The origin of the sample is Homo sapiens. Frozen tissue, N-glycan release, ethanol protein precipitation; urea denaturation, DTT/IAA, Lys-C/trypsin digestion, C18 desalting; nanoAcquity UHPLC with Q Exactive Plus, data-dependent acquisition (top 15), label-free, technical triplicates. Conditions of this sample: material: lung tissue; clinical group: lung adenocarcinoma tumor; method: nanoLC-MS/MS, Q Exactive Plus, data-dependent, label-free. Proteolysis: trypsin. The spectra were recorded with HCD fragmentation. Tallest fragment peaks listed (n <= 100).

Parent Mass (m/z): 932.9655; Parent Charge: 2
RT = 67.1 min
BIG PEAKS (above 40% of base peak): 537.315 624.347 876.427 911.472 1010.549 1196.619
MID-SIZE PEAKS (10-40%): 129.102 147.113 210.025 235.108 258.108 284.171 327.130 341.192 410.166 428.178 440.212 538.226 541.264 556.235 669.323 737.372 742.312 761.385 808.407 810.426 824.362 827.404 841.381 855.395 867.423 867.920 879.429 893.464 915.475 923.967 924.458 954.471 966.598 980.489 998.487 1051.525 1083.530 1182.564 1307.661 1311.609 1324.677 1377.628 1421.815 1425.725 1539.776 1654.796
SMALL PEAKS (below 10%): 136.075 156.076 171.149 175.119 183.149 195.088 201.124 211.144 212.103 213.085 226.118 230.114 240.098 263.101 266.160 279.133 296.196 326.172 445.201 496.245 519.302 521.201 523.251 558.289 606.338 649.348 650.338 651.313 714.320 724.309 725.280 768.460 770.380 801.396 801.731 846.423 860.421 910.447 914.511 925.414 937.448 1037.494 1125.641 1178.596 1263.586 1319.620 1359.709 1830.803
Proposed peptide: IPN(deam)NTQWVTWSPVGHK
Conf.: almost certain
Matched intensity: 67%
Backbone bonds with an ion: 14 of 15
Source protein: Dipeptidyl peptidase 4 (DPP4, P27487)
Species: Homo sapiens
Fragment annotation:
y_8 911.47
y_10 1196.62
y_9 1010.55
y_5 537.32
y_6 624.35
y_15++ 876.43
precursor-NH3++ 924.46
y_7 810.43
y_11 1324.68
y_3 341.19
internal-PN(deam)N 327.13
y_14 1654.80
internal-PN(deam)NTQ 556.24
y_1-H2O 129.10
precursor-H2O++ 923.97
internal-PN(deam)NTQW 742.31
y_12 1425.73
b_6 669.32
y_11-NH3 1307.66
b_8 954.47
b_5 541.26
y_15-NH3++ 867.92
internal-PN(deam)NT 428.18
y_2 284.17
b_4 440.21
y_15-H2O++ 867.42
b_7 855.40
y_8-H2O 893.46
y_1 147.11
b_11-NH3 1311.61
a_7 827.40
y_13-H2O++ 761.39
y_13 1539.78
internal-PN(deam) 213.09
a_2 183.15
b_2 211.14
b_3 326.17
y_10-H2O 1178.60
b_6-H2O 651.31
b_8-NH3 937.45
internal-VT 201.12
internal-TQ-H2O 212.10
internal-GH 195.09
b_9-H2O 1037.49
y_6-H2O 606.34
y_13++ 770.38
y_2-H2O 266.16
b_5-H2O 523.25
internal-TQ 230.11